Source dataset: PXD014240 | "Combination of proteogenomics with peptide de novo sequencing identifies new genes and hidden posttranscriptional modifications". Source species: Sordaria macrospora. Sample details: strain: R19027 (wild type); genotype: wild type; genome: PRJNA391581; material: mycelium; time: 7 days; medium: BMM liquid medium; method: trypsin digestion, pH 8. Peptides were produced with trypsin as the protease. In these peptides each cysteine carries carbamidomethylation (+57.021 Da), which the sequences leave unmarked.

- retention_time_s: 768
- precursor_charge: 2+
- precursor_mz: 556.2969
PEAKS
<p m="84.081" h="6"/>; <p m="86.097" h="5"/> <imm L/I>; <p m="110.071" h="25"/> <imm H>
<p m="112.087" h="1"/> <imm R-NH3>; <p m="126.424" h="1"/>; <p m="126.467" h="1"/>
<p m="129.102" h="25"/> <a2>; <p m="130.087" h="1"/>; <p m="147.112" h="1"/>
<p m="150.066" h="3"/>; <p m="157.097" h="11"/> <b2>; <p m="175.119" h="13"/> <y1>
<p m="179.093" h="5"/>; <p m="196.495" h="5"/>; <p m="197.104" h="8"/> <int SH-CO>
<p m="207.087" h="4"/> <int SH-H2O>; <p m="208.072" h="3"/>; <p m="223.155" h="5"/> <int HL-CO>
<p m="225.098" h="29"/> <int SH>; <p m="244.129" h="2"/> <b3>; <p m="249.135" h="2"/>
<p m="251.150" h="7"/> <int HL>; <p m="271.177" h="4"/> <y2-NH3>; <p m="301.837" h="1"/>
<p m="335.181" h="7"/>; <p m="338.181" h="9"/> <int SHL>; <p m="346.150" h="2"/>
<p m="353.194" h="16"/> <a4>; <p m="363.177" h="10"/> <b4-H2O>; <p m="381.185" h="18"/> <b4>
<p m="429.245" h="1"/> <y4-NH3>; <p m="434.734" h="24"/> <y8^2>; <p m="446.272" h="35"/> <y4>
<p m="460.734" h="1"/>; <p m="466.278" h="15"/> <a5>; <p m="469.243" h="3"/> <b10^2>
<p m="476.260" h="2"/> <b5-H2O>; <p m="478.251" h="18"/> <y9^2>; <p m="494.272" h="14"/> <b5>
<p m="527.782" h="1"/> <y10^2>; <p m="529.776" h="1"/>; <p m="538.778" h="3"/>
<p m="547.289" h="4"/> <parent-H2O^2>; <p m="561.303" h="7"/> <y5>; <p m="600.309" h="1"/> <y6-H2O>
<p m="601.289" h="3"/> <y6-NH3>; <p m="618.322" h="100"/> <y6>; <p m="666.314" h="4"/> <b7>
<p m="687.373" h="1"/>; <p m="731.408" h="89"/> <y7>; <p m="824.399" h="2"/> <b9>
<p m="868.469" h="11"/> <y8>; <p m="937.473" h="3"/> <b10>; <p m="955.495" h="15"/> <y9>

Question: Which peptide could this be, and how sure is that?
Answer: GVSHLGDGTLR
Probability correct: 99%
Competing matches: none

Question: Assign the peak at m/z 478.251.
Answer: You are looking at y9^2 at m/z 478.251, which corresponds to the last 9 residues (SHLGDGTLR), charge 2+.